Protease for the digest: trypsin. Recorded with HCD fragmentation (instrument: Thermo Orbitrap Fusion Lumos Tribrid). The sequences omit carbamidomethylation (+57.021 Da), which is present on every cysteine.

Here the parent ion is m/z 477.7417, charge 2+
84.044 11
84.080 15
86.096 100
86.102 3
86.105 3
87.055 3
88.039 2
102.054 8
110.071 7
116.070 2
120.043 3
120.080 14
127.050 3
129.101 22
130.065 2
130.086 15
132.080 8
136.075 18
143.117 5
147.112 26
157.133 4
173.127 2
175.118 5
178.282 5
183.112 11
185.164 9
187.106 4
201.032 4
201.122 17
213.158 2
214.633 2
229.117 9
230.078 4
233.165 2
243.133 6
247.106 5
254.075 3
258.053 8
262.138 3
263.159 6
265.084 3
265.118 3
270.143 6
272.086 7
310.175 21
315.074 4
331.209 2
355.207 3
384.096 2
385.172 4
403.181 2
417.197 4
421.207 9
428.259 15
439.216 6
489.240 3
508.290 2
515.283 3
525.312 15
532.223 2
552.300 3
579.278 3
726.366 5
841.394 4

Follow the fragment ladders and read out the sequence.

A precursor at m/z 477.7417 with charge 2+ means a neutral mass of 953.469 Da.

The y-ion series, read from the C-terminus, with a start of 19.018 (water plus a proton):
y1 147.112: +128.094 = K
y2 310.175: +163.063 = Y
y3 439.216: +129.041 = E
y4 552.300: +113.084 = L/I
y6 726.366: +174.066 = a mass that would fit S + S
y7 841.394: +115.028 = D
Last y ion to MH+: 113.08 = L/I

Take a proton (1.007) as the start and read the b series from the N-terminus:
b2 229.117: +228.110 = a gap that could be D + L/I, or E + V, or M + P
b4 403.181: +174.064 = a mass that would fit S + S

These steps get as far as LD[174.064 Da]LEYK, leaving the gaps open. Each L may be isoleucine.

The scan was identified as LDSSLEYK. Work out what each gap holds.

174.064: SS, 174.064 by calculation
Peptide mass: 953.471 Da (calculated).

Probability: 99%
Annotated peaks: immonium E-H2O = 84.044 | immonium K-NH3 = 84.080 | immonium L/I = 86.096 | immonium D = 88.039 | immonium E = 102.054 | y1-H2O = 129.101 | y1-NH3 = 130.086 | immonium Y = 136.075 | y1 = 147.112 | a2 = 201.122 | b2 = 229.117 | int LE = 243.133 | y2 = 310.175 | b4-H2O = 385.172 | b4 = 403.181 | int SSLE = 417.197 | y3-H2O = 421.207 | y3 = 439.216 | y4 = 552.300 | y6 = 726.366 | y7 = 841.394